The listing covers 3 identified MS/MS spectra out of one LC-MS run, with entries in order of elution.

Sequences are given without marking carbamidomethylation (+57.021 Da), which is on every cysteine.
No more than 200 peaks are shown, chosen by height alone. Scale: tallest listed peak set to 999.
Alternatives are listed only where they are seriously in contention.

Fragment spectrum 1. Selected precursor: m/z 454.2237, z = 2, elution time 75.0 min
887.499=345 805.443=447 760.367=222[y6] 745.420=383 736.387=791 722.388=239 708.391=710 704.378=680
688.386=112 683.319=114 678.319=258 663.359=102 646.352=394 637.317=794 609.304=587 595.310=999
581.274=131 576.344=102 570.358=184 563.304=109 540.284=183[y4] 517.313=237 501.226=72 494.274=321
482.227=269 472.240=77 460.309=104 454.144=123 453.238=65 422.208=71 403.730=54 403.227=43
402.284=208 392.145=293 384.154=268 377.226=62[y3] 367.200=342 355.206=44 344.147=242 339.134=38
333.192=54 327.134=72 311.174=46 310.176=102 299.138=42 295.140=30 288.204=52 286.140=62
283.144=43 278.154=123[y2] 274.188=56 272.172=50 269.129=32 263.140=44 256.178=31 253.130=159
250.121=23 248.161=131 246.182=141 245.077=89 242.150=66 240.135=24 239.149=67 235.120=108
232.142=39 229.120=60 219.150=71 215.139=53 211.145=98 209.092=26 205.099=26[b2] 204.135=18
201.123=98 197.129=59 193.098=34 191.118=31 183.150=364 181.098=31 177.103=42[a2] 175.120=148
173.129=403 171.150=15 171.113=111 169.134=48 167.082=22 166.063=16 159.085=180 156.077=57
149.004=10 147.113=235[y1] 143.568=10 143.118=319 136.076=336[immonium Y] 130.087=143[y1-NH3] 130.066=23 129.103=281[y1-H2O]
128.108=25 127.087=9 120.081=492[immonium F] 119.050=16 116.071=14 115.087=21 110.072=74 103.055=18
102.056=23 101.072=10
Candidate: FGYYVMK (0.90)
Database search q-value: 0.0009 | Species: Toxoplasma gondii | Observed mass: 906.433 Da | Order not fixed by the main ion series: none
Looks chimeric with: VPILDGYK (2+, m/z 452.76): b2 197.129, y2 310.176, y3 367.200, y4 482.227, y5 595.310, y6 708.391, y7 805.443

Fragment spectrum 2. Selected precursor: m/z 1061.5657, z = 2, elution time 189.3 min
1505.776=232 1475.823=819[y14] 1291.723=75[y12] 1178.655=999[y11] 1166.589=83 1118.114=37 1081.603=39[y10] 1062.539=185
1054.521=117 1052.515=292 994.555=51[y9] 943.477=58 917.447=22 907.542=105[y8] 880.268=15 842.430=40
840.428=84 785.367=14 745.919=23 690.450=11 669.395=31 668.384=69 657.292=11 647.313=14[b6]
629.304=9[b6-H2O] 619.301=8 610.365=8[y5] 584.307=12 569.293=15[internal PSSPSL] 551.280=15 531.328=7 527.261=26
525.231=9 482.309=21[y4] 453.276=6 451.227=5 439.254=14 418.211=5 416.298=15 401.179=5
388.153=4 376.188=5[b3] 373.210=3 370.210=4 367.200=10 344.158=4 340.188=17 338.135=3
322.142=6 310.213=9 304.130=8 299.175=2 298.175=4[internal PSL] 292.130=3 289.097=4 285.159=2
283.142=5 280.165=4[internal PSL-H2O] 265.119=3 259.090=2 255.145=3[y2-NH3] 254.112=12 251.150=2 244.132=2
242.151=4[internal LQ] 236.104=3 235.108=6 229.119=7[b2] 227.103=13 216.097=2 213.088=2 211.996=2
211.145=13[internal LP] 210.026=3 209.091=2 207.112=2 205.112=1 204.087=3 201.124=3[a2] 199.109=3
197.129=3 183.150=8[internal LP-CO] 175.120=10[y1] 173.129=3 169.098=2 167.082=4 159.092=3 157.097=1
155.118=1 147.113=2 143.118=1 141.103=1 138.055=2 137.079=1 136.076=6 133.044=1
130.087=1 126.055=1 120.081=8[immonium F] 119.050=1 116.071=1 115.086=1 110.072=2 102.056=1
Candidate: LDFPSSPSLPSSPSLQPLPR (0.90)
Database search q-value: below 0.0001 | Species: Toxoplasma gondii | Observed mass: 2121.117 Da | Order not fixed by the main ion series: L1-D2, P4-S6, P7-S8, P13-L15, P17-P19

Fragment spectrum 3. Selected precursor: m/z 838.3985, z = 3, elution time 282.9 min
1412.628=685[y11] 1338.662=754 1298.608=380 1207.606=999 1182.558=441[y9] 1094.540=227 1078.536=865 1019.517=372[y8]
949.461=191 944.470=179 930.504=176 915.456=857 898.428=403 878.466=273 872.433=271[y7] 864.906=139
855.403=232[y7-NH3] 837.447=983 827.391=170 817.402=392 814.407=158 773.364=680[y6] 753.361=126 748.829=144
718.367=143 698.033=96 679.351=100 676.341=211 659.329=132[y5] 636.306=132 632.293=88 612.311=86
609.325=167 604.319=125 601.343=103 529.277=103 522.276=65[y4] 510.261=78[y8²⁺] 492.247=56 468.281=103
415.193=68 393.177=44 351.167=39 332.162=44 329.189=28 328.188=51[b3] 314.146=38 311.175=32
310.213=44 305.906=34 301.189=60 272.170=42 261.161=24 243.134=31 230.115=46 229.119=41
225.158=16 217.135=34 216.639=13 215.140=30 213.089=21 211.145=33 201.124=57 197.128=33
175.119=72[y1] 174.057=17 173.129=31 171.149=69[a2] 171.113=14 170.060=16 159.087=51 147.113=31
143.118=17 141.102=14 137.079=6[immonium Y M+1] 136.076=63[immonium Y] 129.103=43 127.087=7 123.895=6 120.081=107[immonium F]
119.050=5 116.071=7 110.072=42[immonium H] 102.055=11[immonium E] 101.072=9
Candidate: VVEANCLALMDDYFVNHFEAR (0.90)
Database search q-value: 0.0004 | Species: Toxoplasma gondii | Observed mass: 2512.174 Da | Order not fixed by the main ion series: V1-E3, A4-M10, F18-A20

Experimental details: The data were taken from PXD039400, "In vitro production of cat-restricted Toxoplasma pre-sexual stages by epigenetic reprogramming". The study's record names Homo sapiens and Toxoplasma gondii RH. Conditions of this sample: strain: RH AP2XII-1 mAID / AP2XI-2 mAID; material: infected human foreskin fibroblast cells; genotype: AP2XII-1 and AP2XI-2 conditional double knockdown (auxin-inducible degron); treatment: indole-3-acetic acid (AP2 depletion); time: 48 h; medium: DMEM with 10% fetal bovine serum. The protease used was trypsin. Instrument used: Q Exactive HF.